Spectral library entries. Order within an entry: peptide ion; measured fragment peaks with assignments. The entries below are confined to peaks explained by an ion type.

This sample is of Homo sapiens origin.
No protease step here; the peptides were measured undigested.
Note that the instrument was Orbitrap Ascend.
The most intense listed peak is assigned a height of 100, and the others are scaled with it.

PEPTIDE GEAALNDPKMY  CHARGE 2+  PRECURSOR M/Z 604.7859
136.076 63 immonium Y
159.077 45 a2
182.082 49 y1
187.072 45 b2
258.109 39 b3
329.147 31 b4
357.197 32 internal-PKM
538.271 100 y4
653.296 26 y5
767.344 83 y6
880.426 79 y7
951.465 53 y8
1022.500 38 y9
1027.487 32 b10
Estimated confidence: very strong

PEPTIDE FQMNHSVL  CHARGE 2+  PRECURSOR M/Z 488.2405
110.071 6 immonium H
120.081 100 immonium F
132.102 14 y1
259.108 13 b2-NH3
276.134 24 b2
329.643 6 b5++
383.149 8 internal-MNH
455.261 10 y4
470.184 13 internal-MNHS
569.302 4 y5
682.336 5 y6-H2O
700.346 32 y6
727.302 29 b6-H2O
745.312 34 b6
810.395 4 y7-H2O
811.376 15 y7-NH3
826.373 6 b7-H2O
828.408 5 y7
844.382 13 b7
Estimated confidence: very strong